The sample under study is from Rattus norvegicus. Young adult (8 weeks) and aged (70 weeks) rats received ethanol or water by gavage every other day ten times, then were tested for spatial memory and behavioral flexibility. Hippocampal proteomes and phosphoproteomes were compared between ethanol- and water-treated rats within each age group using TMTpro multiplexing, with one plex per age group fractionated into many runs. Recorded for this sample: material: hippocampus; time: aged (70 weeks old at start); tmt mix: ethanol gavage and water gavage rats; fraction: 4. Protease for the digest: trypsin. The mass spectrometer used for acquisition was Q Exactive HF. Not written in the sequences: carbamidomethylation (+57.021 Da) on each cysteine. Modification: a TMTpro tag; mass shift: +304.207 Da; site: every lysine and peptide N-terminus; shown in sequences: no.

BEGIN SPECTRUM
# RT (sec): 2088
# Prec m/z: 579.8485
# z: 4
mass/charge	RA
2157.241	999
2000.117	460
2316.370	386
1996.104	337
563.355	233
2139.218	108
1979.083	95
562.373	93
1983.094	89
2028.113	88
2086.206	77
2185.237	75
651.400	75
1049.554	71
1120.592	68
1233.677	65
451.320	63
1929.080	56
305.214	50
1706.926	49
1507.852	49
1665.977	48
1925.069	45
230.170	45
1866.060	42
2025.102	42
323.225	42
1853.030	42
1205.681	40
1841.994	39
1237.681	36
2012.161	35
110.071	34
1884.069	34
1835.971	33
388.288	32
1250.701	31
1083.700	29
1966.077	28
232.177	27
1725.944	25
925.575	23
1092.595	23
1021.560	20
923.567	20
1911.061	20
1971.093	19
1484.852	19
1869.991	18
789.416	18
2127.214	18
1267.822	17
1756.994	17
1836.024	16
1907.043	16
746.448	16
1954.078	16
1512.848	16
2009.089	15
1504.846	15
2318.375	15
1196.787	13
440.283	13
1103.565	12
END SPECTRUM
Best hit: VRGESSEALKAEK
Certainty: 90%
PTMs: only the fixed ones | Elemental formula: C82[13C]21H177N21[15N]6O31 | Theoretical neutral mass: 2315.3630 Da | Explained intensity: 22% | Bonds covered: 7 of 12 | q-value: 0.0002 | Observed mass: 2315.365 Da | Residues whose order the peaks leave open: V1-R2, G3-E4, S5-E7, A11-E12
Peak labels: 305.21: whole tag; 451.32: y1; 651.40: y3; 746.45: b4; 1021.56: a7; 1049.55: b7; 1083.70: y4; 1092.60: a8; 1103.57: b8-17; 1120.59: b8; 1196.79: y5; 1205.68: a9; 1233.68: b9; 1267.82: y6; 1665.98: b10; 1756.99: y11; 1866.06: b12; 2316.37: prec